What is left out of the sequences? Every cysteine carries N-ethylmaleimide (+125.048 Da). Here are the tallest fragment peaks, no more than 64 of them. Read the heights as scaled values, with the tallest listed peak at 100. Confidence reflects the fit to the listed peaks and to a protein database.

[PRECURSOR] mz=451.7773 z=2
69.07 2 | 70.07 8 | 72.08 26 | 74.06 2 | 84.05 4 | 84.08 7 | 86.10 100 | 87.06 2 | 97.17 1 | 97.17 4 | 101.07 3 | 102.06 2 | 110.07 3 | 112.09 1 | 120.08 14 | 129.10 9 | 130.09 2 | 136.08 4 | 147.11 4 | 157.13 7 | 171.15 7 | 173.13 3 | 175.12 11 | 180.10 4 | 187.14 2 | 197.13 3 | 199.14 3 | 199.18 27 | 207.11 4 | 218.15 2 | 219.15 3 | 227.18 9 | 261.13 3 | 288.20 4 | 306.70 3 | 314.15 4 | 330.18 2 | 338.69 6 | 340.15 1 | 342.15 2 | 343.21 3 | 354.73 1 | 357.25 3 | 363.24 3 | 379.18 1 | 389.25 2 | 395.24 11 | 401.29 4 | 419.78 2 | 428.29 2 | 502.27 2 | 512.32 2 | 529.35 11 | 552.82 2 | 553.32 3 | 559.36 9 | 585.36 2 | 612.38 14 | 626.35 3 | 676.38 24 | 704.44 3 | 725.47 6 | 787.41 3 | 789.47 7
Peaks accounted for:
84.05	immonium Q-NH3
86.10	immonium L/I
101.07	immonium Q
112.09	immonium R-NH3
175.12	y1
199.18	a2
227.18	b2
261.13	internal LM(+15.99)
288.20	y2
306.70	y5-CH4SO++
330.18	y5-NH3++
338.69	y5++
363.24	y6-CH4SO++
395.24	y6++
401.29	y3
419.78	p-CH4SO++
502.27	b4
512.32	y4-NH3
529.35	y4
612.38	y5-CH4SO
676.38	y5
725.47	y6-CH4SO
789.47	y6
Hits:
* ILM(+15.99)QLLR (tentative)
* LIM(+15.99)QLLR (tentative)
I/L variants: identical fragment masses.
Precursor neutral mass: 901.540 Da

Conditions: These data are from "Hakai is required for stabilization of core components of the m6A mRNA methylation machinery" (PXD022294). Species of origin: Drosophila melanogaster. Sample conditions: strain: S2R+; material: cells; genotype: control knockdown (lacZ dsRNA). Protease: trypsin. Acquired on Q Exactive Plus with HCD.